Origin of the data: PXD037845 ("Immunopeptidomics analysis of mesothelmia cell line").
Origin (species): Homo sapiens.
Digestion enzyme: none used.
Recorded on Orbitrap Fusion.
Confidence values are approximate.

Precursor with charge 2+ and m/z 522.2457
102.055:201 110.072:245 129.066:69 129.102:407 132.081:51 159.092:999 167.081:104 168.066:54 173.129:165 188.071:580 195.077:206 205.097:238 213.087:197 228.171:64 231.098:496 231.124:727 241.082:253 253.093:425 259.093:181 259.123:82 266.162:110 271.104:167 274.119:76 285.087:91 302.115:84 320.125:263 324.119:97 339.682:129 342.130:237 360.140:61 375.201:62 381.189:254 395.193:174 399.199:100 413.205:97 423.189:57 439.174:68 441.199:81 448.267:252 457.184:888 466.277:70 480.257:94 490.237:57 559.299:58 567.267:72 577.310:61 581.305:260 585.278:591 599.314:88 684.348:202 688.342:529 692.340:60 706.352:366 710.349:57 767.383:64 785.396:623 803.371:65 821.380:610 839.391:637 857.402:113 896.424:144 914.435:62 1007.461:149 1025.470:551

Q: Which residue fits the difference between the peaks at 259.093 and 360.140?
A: It works out to 101.047, which fits threonine (T) (residue mass 101.048).

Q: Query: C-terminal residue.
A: W (tryptophan).

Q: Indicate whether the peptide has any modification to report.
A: None.

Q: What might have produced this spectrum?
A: EETVKHDW (very strong)

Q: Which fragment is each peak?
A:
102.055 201 a1
110.072 245 imm H
129.066 69 unassigned
129.102 407 unassigned
132.081 51 unassigned
159.092 999 imm W
167.081 104 unassigned
168.066 54 unassigned
173.129 165 unassigned
188.071 580 unassigned
195.077 206 unassigned
205.097 238 y1
213.087 197 unassigned
228.171 64 int. VK
231.098 496 a2
231.124 727 unassigned
241.082 253 b2-H2O
253.093 425 int. HD
259.093 181 b2
259.123 82 unassigned
266.162 110 int. KH
271.104 167 unassigned
274.119 76 unassigned
285.087 91 unassigned
302.115 84 y2-H2O
320.125 263 y2
324.119 97 unassigned
339.682 129 unassigned
342.130 237 b3-H2O
360.140 61 b3
375.201 62 unassigned
381.189 254 int. KHD
395.193 174 unassigned
399.199 100 unassigned
413.205 97 unassigned
423.189 57 unassigned
439.174 68 y3-H2O
441.199 81 b4-H2O
448.267 252 unassigned
457.184 888 y3
466.277 70 int. TVKH
480.257 94 int. VKHD
490.237 57 unassigned
559.299 58 unassigned
567.267 72 y4-H2O
577.310 61 unassigned
581.305 260 unassigned
585.278 591 y4
599.314 88 unassigned
684.348 202 y5
688.342 529 unassigned
692.340 60 unassigned
706.352 366 b6-H2O
710.349 57 unassigned
767.383 64 y6-H2O
785.396 623 y6
803.371 65 unassigned
821.380 610 b7-H2O
839.391 637 b7
857.402 113 unassigned
896.424 144 y7-H2O
914.435 62 y7
1007.461 149 unassigned
1025.470 551 unassigned

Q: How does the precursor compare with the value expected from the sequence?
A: With a calculated m/z of 522.2433, the error comes to +4.7 ppm.

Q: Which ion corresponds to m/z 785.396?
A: The ion at m/z 785.396 is y6, corresponding to the last 6 residues (TVKHDW), charge 1+.